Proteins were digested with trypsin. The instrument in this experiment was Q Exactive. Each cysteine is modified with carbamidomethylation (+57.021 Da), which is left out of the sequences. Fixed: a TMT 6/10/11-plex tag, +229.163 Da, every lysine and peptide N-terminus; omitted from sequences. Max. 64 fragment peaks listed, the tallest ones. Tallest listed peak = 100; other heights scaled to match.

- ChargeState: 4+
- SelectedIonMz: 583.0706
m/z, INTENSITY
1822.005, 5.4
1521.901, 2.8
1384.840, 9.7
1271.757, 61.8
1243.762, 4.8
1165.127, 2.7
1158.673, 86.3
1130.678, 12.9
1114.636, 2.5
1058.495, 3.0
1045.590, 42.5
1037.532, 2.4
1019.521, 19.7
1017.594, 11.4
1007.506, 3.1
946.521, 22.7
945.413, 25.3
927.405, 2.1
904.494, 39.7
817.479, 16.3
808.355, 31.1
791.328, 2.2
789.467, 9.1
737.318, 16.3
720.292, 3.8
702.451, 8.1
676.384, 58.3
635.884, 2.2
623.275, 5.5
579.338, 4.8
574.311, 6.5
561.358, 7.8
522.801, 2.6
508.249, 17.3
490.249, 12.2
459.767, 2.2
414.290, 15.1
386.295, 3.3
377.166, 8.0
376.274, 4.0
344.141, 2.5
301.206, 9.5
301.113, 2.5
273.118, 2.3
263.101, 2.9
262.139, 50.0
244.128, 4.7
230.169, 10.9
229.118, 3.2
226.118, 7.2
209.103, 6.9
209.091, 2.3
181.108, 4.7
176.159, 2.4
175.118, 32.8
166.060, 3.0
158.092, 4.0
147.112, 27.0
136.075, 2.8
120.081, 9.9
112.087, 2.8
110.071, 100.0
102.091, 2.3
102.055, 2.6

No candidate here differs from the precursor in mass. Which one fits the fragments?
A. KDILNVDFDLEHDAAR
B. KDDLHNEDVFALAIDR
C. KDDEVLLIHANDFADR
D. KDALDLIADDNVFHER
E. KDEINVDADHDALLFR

C.

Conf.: very strong
Assignments: 102.055 -> Imm-E | 110.071 -> Imm-H | 112.087 -> Imm-R-NH3 | 120.081 -> Imm-F | 158.092 -> y1-NH3 | 175.118 -> y1 | 181.108 -> internal HA-CO | 209.103 -> internal HA | 229.118 -> internal EV | 230.169 -> cleaved tag | 263.101 -> internal DF | 273.118 -> y2-NH3 | 301.113 -> internal AND | 508.249 -> y4 | 623.275 -> y5 | 702.451 -> b2 | 720.292 -> y6-NH3 | 737.318 -> y6 | 791.328 -> y7-NH3 | 808.355 -> y7 | 817.479 -> b3 | 927.405 -> y8-H2O | 945.413 -> y8 | 946.521 -> b4 | 1017.594 -> a5 | 1045.590 -> b5 | 1058.495 -> y9 | 1130.678 -> a6 | 1158.673 -> b6 | 1165.127 -> precursor 2+ | 1243.762 -> a7 | 1271.757 -> b7 | 1384.840 -> b8 | 1521.901 -> b9 | 1822.005 -> b12